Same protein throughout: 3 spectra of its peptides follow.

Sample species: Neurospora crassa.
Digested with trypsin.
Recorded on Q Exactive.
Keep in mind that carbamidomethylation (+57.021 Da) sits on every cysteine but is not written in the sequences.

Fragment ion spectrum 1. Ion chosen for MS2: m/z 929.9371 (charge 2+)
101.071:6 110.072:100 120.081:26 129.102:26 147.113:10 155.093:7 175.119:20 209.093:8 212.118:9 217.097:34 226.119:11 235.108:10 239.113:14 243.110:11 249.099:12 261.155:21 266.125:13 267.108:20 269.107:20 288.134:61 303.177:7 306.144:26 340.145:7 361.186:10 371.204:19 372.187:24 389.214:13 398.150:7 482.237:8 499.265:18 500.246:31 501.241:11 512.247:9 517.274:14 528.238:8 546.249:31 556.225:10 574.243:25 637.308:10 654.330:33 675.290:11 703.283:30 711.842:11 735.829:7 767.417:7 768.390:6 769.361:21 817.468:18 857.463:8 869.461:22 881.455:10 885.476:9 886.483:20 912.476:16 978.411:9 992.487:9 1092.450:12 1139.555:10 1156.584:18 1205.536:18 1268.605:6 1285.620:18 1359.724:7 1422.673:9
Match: FSAMHEFQNLHQQNK
Conf.: high, 99%
Peak labels: immonium Q (101.071), immonium H (110.072), immonium F (120.081), y1-18 (129.102), y1 (147.113), b2-18 (217.097), b2 (235.108), int. HE-28 (239.113), int. QN (243.110), int. HE-18 (249.099), y2 (261.155), int. HQ (266.125), int. HE (267.108), int. MH (269.107), b3-18 (288.134), b3 (306.144), int. AMH (340.145), y3-18 (371.204), y3-17 (372.187), y3 (389.214), int. MHE (398.150), y4-17 (500.246), y4 (517.274), a5 (546.249), b5-18 (556.225), b5 (574.243), y5-17 (637.308), y5 (654.330), a6 (675.290), b6 (703.283), y11^2 (711.842), b12^2 (735.829), y6 (767.417), y7 (881.455), b8 (978.411), y8-17 (992.487), b9 (1092.450), y9-17 (1139.555), y9 (1156.584), b10 (1205.536), y10-17 (1268.605), y10 (1285.620), y11 (1422.673)

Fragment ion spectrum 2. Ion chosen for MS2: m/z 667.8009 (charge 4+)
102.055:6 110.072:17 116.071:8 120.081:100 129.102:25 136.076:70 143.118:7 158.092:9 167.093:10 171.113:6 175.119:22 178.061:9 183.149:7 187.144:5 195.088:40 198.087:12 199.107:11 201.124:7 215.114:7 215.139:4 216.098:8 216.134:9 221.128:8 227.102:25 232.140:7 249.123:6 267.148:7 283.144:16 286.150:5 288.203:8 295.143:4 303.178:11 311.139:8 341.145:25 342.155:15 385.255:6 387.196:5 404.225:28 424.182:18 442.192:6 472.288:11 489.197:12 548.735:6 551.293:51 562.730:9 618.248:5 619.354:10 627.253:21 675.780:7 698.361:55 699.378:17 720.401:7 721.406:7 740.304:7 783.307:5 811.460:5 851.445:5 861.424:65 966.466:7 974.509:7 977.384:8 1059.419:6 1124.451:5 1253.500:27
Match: GHFYGHYDFEPENTLYFFTAGR
Conf.: high, 99%
Peak labels: immonium E (102.055), immonium H (110.072), immonium F (120.081), immonium Y (136.076), y1-17 (158.092), a2 (167.093), y1 (175.119), int. TL-28 (187.144), b2 (195.088), int. NT-18 (198.087), int. EP-28 (199.107), y2-17 (215.114), int. TL (215.139), int. NT (216.098), int. FT-28 (221.128), int. EP (227.102), y2 (232.140), int. FT (249.123), y5-18^2 (267.148), int. FY-28 (283.144), y3-17 (286.150), int. FF (295.143), y3 (303.178), int. FY (311.139), b6-18^2 (341.145), b3 (342.155), y4-17 (387.196), y4 (404.225), int. PENT (442.192), b8^2 (489.197), y5 (551.293), b9^2 (562.730), b10-18^2 (618.248), b10^2 (627.253), b11^2 (675.780), y6 (698.361), b12^2 (740.304), y7 (861.424), y8 (974.509), b8 (977.384), b9 (1124.451), b10 (1253.500)

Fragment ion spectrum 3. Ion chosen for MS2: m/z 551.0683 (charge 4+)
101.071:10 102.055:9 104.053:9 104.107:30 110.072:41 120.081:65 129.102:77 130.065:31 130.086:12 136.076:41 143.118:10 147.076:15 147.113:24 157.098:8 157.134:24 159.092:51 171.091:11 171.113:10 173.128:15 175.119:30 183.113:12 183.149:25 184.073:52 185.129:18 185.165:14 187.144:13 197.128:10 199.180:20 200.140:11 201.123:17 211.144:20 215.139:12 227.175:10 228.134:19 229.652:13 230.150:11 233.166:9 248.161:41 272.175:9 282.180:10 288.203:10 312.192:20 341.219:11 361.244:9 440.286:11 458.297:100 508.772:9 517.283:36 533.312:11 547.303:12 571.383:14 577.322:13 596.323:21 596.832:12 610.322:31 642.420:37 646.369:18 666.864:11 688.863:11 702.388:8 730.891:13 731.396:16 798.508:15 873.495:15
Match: KAVIAHFHEWLAGVALPLTK
Conf.: high, 99%
Peak labels: immonium E (102.055), immonium H (110.072), immonium F (120.081), y1-18 (129.102), y1-17 (130.086), int. AV-28 (143.118), y1 (147.113), int. GV (157.098), int. IA-28 (157.134), immonium W (159.092), int. AV (171.113), b2-17 (183.113), int. LP-28 (183.149), int. IA (185.129), int. LT-28 (187.144), int. LT-18 (197.128), b2 (200.140), int. LP (211.144), int. LT (215.139), int. AGV (228.134), y4^2 (229.652), y2-18 (230.150), b5-18^2 (233.166), y2 (248.161), b3-17 (282.180), int. PLT (312.192), int. LAGV (341.219), y3 (361.244), y4-18 (440.286), y4 (458.297), b9-17^2 (508.772), b9^2 (517.283), y5 (571.383), b10^2 (610.322), y6 (642.420), b11^2 (666.864), b12^2 (702.388), b13^2 (730.891), b13^2 isotope (731.396), y8 (798.508)

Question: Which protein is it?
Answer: Glycogen [starch] synthase (gsy-1, O93869).

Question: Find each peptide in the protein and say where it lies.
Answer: KAVIAHFHEWLAGVALPLTK (159-178), FSAMHEFQNLHQQNK (273-287), GHFYGHYDFEPENTLYFFTAGR (296-317).

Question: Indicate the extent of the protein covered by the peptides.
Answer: Residues covered: 57; residues in the protein: 706; coverage: 8%.